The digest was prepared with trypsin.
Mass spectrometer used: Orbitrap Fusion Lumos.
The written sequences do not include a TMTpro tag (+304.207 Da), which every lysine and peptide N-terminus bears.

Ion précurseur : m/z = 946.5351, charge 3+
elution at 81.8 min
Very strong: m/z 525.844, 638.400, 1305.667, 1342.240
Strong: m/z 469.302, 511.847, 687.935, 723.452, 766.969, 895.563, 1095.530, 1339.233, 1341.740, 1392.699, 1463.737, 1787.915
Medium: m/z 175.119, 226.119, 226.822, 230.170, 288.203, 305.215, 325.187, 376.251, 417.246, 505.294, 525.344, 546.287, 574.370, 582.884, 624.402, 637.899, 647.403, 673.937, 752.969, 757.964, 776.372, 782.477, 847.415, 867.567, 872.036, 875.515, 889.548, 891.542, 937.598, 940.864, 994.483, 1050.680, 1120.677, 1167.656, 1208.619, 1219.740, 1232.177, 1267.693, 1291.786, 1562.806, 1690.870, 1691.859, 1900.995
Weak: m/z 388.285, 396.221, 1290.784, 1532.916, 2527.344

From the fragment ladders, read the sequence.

Precursor at m/z 946.5351 and 3+, hence neutral mass 2836.583 Da.

y-ion series, C-terminus onward, starting at 19.018 (water plus a proton):
y1 175.119: +156.101 = R
y2 288.203: +113.084 = L/I
y3 417.246: +129.043 = E
y4 546.287: +129.041 = E
y6 776.372: +230.085 = a gap (could be E + T, in either order)
y7 847.415: +71.043 = A
y8 994.483: +147.068 = F
y9 1095.530: +101.047 = T
y10 1208.619: +113.089 = L/I
y11 1305.667: +97.048 = P
y12 1392.699: +87.032 = S
y13 1463.737: +71.038 = A
y14 1562.806: +99.069 = V
y15 1690.870: +128.064 = Q
y16 1787.915: +97.045 = P
y17 1900.995: +113.080 = L/I
Step from the last y ion to MH+: 936.60 = a stretch that the mass alone does not identify

From a start of one proton (1.007), the b ions read from the N-terminal end:
b1 376.251: +375.244 = A with the terminal +304.21
b2 505.294: +129.043 = E
b3 937.598: +432.304 = K(+304.21)
b4 1050.680: +113.082 = L/I
b 1532.916: +482.236 = a stretch that the mass alone does not identify

Reading, N- to C-terminus: AEKLPQVASPLTFA<gap 230.085>EELR (unresolved stretches are given as masses). Leu and Ile weigh the same, so both are written L.

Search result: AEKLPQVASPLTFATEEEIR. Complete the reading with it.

230.085 = TE (calculated 230.090)
Total: 2836.583 Da calculated, 2836.583 Da from the precursor.

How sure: 0.99
Identified fragments:
525.844	b4(2+)
638.400	b6(2+)
1305.667	y11
1787.915	y16
766.969	b9(2+)
723.452	b8(2+)
687.935	b7(2+)
1463.737	y13
1392.699	y12
469.302	b3(2+)
1095.530	y9
1050.680	b4
994.483	y8
288.203	y2
940.864	prec-NH3(3+)
847.415	y7
757.964	b9-H2O(2+)
1562.806	y14
937.598	b3
376.251	b1
546.287	y4
175.119	y1
505.294	b2
776.372	y6
417.246	y3
1208.619	y10
872.036	b11(2+)
226.119	int. PQ
305.215	tag ion
325.187	int. PQV
1691.859	y15 13C
574.370	b5(2+)
1900.995	y17
1690.870	y15
1532.916	b9
396.221	int. PQVA